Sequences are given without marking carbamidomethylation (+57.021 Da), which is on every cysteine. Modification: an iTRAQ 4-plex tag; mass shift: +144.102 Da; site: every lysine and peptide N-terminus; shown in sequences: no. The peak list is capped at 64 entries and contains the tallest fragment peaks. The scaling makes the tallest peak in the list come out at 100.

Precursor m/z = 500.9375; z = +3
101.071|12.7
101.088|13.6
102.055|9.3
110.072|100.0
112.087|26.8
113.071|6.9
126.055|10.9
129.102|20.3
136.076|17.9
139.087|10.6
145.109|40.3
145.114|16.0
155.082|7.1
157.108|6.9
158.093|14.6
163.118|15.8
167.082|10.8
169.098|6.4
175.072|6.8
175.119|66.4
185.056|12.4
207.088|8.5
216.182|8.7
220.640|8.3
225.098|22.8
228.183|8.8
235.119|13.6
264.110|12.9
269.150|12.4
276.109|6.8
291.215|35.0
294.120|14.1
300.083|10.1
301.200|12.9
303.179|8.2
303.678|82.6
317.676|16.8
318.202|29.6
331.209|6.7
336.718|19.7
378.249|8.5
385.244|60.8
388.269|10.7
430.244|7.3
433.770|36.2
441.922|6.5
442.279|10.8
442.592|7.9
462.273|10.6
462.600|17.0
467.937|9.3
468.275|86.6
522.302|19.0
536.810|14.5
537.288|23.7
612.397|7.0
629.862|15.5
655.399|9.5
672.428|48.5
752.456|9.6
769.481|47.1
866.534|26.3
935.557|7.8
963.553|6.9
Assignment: VSHS[Phospho]PPPKQR
Match probability: 99%
Calculated monoisotopic mass: 1499.7853 Da | Backbone bonds with an ion: 6 of 9 | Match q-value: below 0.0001 | Protein's organism: Mus musculus | Neutral mass: 1499.791 Da
Fragment ions:
Imm-H 110.07
y1 175.12
y5 2+ 385.24
y4 672.43
y5 769.48
tag ion 145.11
y6 2+ 433.77
Imm-R-NH3 112.09
y6 866.53
b4-H3PO4 537.29
SH internal 225.10
y4 2+ 336.72
b5-H3PO4 2+ 317.68
y1-NH3 158.09
y8-H3PO4 2+ 536.81
Imm-Q 101.07
b4-H3PO4 2+ 269.15
y5-NH3 752.46
y4-NH3 655.40
a1 216.18
SH-H2O internal 207.09
y2 303.18
y7-H3PO4 935.56
y1-H2O 157.11
b2 331.21

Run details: The sample originates from Mus musculus. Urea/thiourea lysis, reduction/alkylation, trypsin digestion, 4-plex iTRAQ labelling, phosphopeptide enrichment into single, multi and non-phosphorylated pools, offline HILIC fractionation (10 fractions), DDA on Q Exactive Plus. Conditions of this sample: material: primary astrocytes; extract: singly phosphorylated peptides; fraction: 2. The enzyme used for digestion was trypsin.